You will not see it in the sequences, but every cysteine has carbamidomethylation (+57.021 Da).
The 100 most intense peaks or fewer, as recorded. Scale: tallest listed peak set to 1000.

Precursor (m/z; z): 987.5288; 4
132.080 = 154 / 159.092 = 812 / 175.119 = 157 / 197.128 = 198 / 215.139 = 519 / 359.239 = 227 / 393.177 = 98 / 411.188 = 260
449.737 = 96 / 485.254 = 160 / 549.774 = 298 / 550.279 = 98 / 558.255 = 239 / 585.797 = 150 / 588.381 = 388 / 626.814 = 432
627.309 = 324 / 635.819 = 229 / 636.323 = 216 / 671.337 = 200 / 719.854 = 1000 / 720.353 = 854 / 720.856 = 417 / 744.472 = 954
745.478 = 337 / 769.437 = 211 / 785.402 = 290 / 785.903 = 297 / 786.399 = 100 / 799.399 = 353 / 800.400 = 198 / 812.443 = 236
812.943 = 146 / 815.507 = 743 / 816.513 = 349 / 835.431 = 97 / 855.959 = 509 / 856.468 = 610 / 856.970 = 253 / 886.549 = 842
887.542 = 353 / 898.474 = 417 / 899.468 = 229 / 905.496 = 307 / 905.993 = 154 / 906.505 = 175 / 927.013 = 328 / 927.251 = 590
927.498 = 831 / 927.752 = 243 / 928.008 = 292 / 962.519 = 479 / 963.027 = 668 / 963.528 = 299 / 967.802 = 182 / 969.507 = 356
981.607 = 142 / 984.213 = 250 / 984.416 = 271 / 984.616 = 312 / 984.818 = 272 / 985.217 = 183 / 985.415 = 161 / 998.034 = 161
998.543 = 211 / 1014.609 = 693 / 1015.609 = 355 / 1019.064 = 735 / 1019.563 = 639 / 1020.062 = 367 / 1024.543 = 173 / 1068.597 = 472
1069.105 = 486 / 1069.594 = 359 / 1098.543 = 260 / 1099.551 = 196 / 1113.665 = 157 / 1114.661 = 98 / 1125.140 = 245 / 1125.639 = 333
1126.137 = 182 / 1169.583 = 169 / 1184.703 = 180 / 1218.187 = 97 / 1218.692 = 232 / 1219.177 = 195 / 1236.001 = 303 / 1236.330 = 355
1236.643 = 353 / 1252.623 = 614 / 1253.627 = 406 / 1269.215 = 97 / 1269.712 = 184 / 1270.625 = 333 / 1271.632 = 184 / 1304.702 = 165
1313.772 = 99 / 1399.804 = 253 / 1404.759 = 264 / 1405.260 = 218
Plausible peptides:
1) ELPPSEFLQVAEATWLVLNVSSHSGAAVQAAGVTKIAR (confident)
Mods: none; Molecular formula: C177H284N48O54; Error: -2.3 ppm; Explained intensity: 47%; Bond coverage: 18 of 37
Fragment annotation: y1+ = 175.119; y3+ = 359.239; y5+ = 588.381; y7+ = 744.472; y8+ = 815.507; y9+ = 886.549; y10+ = 1014.609; y11+ = 1113.665; y12+ = 1184.703; y15+ = 1399.804; y17++ = 812.443; y18++ = 855.959; y19++ = 905.496; y20++ = 962.519; y21++ = 1019.064; y22++ = 1068.597; y23++ = 1125.140; y24++ = 1218.187; a2+ = 215.139; internal PPSE = 411.188; internal PPSEF = 558.255; internal PPSEFL = 671.337; imm(W) = 159.092; y7+ isotope = 745.478; y17++ isotope = 812.943; y8+ isotope = 816.513; y18++ isotope = 856.468; y18++ 2nd isotope = 856.970; y19++ isotope = 905.993; y20++ isotope = 963.027; y20++ 2nd isotope = 963.528; y10+ isotope = 1015.609; y21++ isotope = 1019.563; y21++ 2nd isotope = 1020.062; y22++ isotope = 1069.105; y11+ isotope = 1114.661; y23++ isotope = 1125.639; y23++ 2nd isotope = 1126.137; y24++ isotope = 1218.692

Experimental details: Sample source (organism): Homo sapiens. The enzyme used for digestion was trypsin. Fragmentation | HCD.